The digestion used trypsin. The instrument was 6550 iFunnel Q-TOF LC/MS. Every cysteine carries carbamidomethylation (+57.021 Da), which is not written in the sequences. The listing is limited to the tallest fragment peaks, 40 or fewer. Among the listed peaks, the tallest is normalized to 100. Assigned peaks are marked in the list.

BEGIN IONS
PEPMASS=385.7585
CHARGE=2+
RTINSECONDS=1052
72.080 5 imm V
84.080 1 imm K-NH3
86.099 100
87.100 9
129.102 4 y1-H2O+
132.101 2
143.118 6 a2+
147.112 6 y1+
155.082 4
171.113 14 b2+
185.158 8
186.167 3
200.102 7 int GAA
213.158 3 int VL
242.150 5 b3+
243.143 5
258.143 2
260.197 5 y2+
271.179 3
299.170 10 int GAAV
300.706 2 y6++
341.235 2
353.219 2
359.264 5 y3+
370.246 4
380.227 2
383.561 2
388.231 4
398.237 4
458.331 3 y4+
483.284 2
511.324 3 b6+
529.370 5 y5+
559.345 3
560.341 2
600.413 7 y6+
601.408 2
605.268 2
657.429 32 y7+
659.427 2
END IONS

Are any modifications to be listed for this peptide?
Modifications to report: none.

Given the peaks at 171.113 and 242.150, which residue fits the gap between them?
That is a gap of 71.037, so it matches alanine (A) (residue mass 71.037).

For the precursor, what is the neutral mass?
First m/z − 1.00728, then × 2: 769.502 Da.

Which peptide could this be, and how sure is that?
IGAAVVLK, 99%

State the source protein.
Elongation factor Ts (tsf, A0ABR6V547), residues 152 to 159.

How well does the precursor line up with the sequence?
That is an error of -4.8 ppm, since the calculated m/z is 385.7604.

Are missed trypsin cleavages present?
There are none.